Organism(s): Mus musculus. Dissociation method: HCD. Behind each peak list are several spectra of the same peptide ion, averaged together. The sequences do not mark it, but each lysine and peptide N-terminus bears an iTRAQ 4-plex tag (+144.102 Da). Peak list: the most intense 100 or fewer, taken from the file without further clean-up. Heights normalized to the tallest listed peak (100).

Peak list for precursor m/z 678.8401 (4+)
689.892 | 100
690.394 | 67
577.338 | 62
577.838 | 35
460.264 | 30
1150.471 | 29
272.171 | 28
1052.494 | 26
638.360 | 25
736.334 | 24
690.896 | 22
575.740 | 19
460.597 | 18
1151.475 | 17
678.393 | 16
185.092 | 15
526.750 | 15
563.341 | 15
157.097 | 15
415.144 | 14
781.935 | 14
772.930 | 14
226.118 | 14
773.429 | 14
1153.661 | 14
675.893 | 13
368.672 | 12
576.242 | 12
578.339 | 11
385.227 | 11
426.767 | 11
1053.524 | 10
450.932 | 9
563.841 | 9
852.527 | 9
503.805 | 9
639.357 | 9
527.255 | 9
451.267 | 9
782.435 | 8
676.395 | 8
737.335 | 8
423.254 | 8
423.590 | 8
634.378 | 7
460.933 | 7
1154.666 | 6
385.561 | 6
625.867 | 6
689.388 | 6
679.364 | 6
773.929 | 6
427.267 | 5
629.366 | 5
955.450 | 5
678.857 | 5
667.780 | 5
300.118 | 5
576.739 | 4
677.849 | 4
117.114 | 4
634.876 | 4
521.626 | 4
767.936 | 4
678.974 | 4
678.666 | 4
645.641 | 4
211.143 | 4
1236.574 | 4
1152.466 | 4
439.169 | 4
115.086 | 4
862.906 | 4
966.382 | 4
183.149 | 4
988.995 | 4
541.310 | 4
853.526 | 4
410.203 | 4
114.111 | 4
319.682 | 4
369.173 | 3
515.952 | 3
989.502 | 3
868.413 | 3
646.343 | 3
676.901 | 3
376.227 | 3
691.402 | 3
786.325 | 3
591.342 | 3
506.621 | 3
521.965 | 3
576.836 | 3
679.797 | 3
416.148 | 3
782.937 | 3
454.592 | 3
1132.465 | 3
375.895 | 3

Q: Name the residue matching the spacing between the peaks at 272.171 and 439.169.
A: gap=166.998; residue=serine (S) with phosphorylation; residue mass=166.998

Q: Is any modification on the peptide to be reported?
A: Yes; phosphorylation on S20.

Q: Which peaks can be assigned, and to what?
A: 272.171 y2, 439.169 y3, 736.334 y6, 368.672 y6++, 966.382 y8, 1150.471 y10, 575.740 y10++, 667.780 y12++, 852.527 b5, 426.767 b5++, 503.805 b7++, 1153.661 b8, 577.338 b8++, 385.227 b8+++, 625.867 b9++, 689.892 b10++, 460.264 b10+++, 781.935 b12++, 521.626 b12+++, 988.995 b16++, 541.310 y5-H3PO4, 638.360 y6-H3PO4, 319.682 y6-H3PO4++, 868.413 y8-H3PO4, 955.450 y9-H3PO4, 1052.494 y10-H3PO4, 1132.465 y10-H2O, 526.750 y10-H3PO4++, 1236.574 y12-H3PO4, 772.930 b12-H2O++, 157.097 internal PS-CO, 185.092 internal PS, 226.118 internal QP, 300.118 internal PSD, 369.173 internal PSPS, 410.203 internal PQPS, 415.144 internal PSDD, 527.255 internal PGFPQ, 114.111 reporter ion, 117.114 reporter ion, 385.561 b8+++ isotope, 416.148 internal PSDD isotope, 427.267 b5++ isotope, 460.597 b10+++ isotope, 460.933 b10+++ 2nd isotope, 521.965 b12+++ isotope, 576.242 y10++ isotope, 576.739 y10++ 2nd isotope, 577.838 b8++ isotope, 578.339 b8++ 2nd isotope, 639.357 y6-H3PO4 isotope, 690.394 b10++ isotope, 690.896 b10++ 2nd isotope, 691.402 b10++ 3rd isotope, 737.335 y6 isotope, 773.429 b12-H2O++ isotope, 773.929 b12-H2O++ 2nd isotope, 782.435 b12++ isotope, 782.937 b12++ 2nd isotope, 853.526 b5 isotope, 989.502 b16++ isotope, 1151.475 y10 isotope, 1152.466 y10 2nd isotope, 1154.666 b8 isotope

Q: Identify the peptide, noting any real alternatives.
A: GLHKQPGFPQPSPSDDPSLS[Phospho]PR - 98%

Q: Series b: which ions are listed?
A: b5, b7, b8, b9, b10, b12 and b16.

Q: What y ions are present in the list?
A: y2, y3, y6, y8, y10 and y12.